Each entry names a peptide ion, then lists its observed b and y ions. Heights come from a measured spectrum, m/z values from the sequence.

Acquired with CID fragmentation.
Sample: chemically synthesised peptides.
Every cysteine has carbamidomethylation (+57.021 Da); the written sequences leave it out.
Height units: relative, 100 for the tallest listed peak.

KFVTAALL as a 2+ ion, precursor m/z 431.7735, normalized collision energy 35
m/z=132.102; abundance=15; ion=y1
m/z=245.186; abundance=14; ion=y2
m/z=309.684; abundance=2; ion=b6^2+
m/z=316.223; abundance=4; ion=y3
m/z=366.226; abundance=30; ion=b7^2+
m/z=375.239; abundance=11; ion=b3
m/z=387.260; abundance=4; ion=y4
m/z=476.287; abundance=4; ion=b4
m/z=488.308; abundance=9; ion=y5
m/z=547.324; abundance=7; ion=b5
m/z=618.361; abundance=31; ion=b6
m/z=731.445; abundance=100; ion=b7

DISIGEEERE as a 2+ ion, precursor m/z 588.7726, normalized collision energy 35
m/z=229.118; abundance=10; ion=b2
m/z=304.162; abundance=4; ion=y2
m/z=316.150; abundance=8; ion=b3
m/z=429.234; abundance=8; ion=b4
m/z=431.201; abundance=6; ion=y7^2+
m/z=433.204; abundance=8; ion=y3
m/z=474.717; abundance=30; ion=y8^2+
m/z=486.256; abundance=8; ion=b5
m/z=515.246; abundance=22; ion=b9^2+
m/z=531.259; abundance=100; ion=y9^2+
m/z=562.247; abundance=26; ion=y4
m/z=615.298; abundance=4; ion=b6
m/z=691.289; abundance=12; ion=y5
m/z=744.341; abundance=6; ion=b7
m/z=748.311; abundance=64; ion=y6
m/z=861.395; abundance=16; ion=y7
m/z=873.384; abundance=4; ion=b8
m/z=948.427; abundance=40; ion=y8
m/z=1029.485; abundance=6; ion=b9

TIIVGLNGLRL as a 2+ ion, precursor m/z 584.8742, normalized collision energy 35
m/z=215.139; abundance=11; ion=b2
m/z=288.203; abundance=8; ion=y2
m/z=328.223; abundance=15; ion=b3
m/z=401.287; abundance=3; ion=y3
m/z=427.292; abundance=13; ion=b4
m/z=458.309; abundance=7; ion=y4
m/z=477.808; abundance=24; ion=y9^2+
m/z=484.313; abundance=4; ion=b5
m/z=519.327; abundance=100; ion=b10^2+
m/z=534.350; abundance=3; ion=y10^2+
m/z=572.352; abundance=12; ion=y5
m/z=597.397; abundance=4; ion=b6
m/z=685.436; abundance=6; ion=y6
m/z=711.440; abundance=4; ion=b7
m/z=742.457; abundance=40; ion=y7
m/z=768.461; abundance=2; ion=b8
m/z=841.525; abundance=24; ion=y8
m/z=881.545; abundance=7; ion=b9
m/z=954.609; abundance=20; ion=y9
m/z=1037.647; abundance=2; ion=b10

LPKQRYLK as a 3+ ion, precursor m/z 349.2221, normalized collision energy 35
m/z=147.113; abundance=2; ion=y1
m/z=211.144; abundance=5; ion=b2
m/z=354.214; abundance=2; ion=y5^2+
m/z=393.735; abundance=6; ion=b6^2+
m/z=418.261; abundance=17; ion=y6^2+
m/z=423.260; abundance=2; ion=y3
m/z=450.277; abundance=9; ion=b7^2+
m/z=467.298; abundance=100; ion=b4
m/z=707.420; abundance=1; ion=y5

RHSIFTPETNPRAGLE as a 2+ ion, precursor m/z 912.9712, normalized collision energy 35
m/z=294.167; abundance=4; ion=b2
m/z=381.199; abundance=4; ion=b3
m/z=494.283; abundance=4; ion=b4
m/z=535.275; abundance=2; ion=b9^2+
m/z=542.275; abundance=4; ion=y10^2+
m/z=545.304; abundance=4; ion=y5
m/z=592.799; abundance=6; ion=y11^2+
m/z=641.352; abundance=9; ion=b5
m/z=642.357; abundance=41; ion=y6
m/z=666.333; abundance=6; ion=y12^2+
m/z=718.873; abundance=41; ion=b12^2+
m/z=722.875; abundance=6; ion=y13^2+
m/z=742.399; abundance=20; ion=b6
m/z=754.392; abundance=9; ion=b13^2+
m/z=756.400; abundance=17; ion=y7
m/z=766.391; abundance=19; ion=y14^2+
m/z=782.903; abundance=33; ion=b14^2+
m/z=834.921; abundance=17; ion=y15^2+
m/z=839.452; abundance=100; ion=b7
m/z=857.448; abundance=78; ion=y8
m/z=968.495; abundance=52; ion=b8
m/z=986.490; abundance=7; ion=y9
m/z=1069.542; abundance=7; ion=b9
m/z=1083.543; abundance=39; ion=y10
m/z=1183.585; abundance=41; ion=b10
m/z=1184.591; abundance=31; ion=y11
m/z=1280.638; abundance=6; ion=b11
m/z=1331.659; abundance=15; ion=y12
m/z=1444.743; abundance=13; ion=y13
m/z=1531.775; abundance=24; ion=y14
m/z=1564.798; abundance=4; ion=b14
m/z=1668.834; abundance=22; ion=y15

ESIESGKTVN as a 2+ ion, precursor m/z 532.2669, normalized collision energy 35
m/z=217.082; abundance=7; ion=b2
m/z=232.129; abundance=5; ion=y2
m/z=259.650; abundance=2; ion=y5^2+
m/z=303.166; abundance=2; ion=y6^2+
m/z=330.166; abundance=11; ion=b3
m/z=333.177; abundance=6; ion=y3
m/z=366.182; abundance=1; ion=b7^2+
m/z=367.688; abundance=4; ion=y7^2+
m/z=416.706; abundance=6; ion=b8^2+
m/z=424.230; abundance=21; ion=y8^2+
m/z=459.209; abundance=25; ion=b4
m/z=461.272; abundance=16; ion=y4
m/z=466.240; abundance=12; ion=b9^2+
m/z=467.746; abundance=22; ion=y9^2+
m/z=518.293; abundance=82; ion=y5
m/z=546.241; abundance=6; ion=b5
m/z=603.262; abundance=9; ion=b6
m/z=605.325; abundance=100; ion=y6
m/z=731.357; abundance=5; ion=b7
m/z=734.368; abundance=54; ion=y7
m/z=832.405; abundance=6; ion=b8
m/z=847.452; abundance=14; ion=y8
m/z=931.473; abundance=52; ion=b9
m/z=934.484; abundance=7; ion=y9

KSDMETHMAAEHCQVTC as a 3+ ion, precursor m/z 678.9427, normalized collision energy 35
m/z=280.096; abundance=14; ion=y2
m/z=379.165; abundance=1; ion=y3
m/z=415.179; abundance=2; ion=b7^2+
m/z=480.699; abundance=1; ion=b8^2+
m/z=516.218; abundance=3; ion=b9^2+
m/z=551.736; abundance=2; ion=b10^2+
m/z=591.244; abundance=2; ion=b5
m/z=616.258; abundance=2; ion=b11^2+
m/z=667.254; abundance=6; ion=y5
m/z=684.787; abundance=1; ion=b12^2+
m/z=722.792; abundance=2; ion=y12^2+
m/z=764.802; abundance=3; ion=b13^2+
m/z=804.313; abundance=1; ion=y6
m/z=829.351; abundance=19; ion=b7
m/z=852.833; abundance=1; ion=y14^2+
m/z=878.366; abundance=100; ion=b15^2+
m/z=910.347; abundance=2; ion=y15^2+
m/z=928.890; abundance=76; ion=b16^2+
m/z=953.863; abundance=11; ion=y16^2+
m/z=1004.392; abundance=2; ion=y8
m/z=1075.430; abundance=1; ion=y9

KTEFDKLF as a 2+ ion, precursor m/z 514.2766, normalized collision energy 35
m/z=166.086; abundance=16; ion=y1
m/z=230.150; abundance=6; ion=b2
m/z=279.170; abundance=29; ion=y2
m/z=359.193; abundance=7; ion=b3
m/z=399.705; abundance=3; ion=y6^2+
m/z=407.265; abundance=16; ion=y3
m/z=431.737; abundance=100; ion=b7^2+
m/z=506.261; abundance=28; ion=b4
m/z=522.292; abundance=3; ion=y4
m/z=621.288; abundance=30; ion=b5
m/z=669.361; abundance=15; ion=y5
m/z=749.383; abundance=60; ion=b6
m/z=798.403; abundance=24; ion=y6
m/z=862.467; abundance=21; ion=b7
m/z=899.451; abundance=71; ion=y7

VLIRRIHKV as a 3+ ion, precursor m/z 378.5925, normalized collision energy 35
m/z=118.086; abundance=1; ion=y1
m/z=246.181; abundance=1; ion=y2
m/z=319.727; abundance=2; ion=b5^2+
m/z=444.798; abundance=14; ion=b7^2+
m/z=461.309; abundance=4; ion=y7^2+
m/z=508.846; abundance=18; ion=b8^2+
m/z=517.851; abundance=100; ion=y8^2+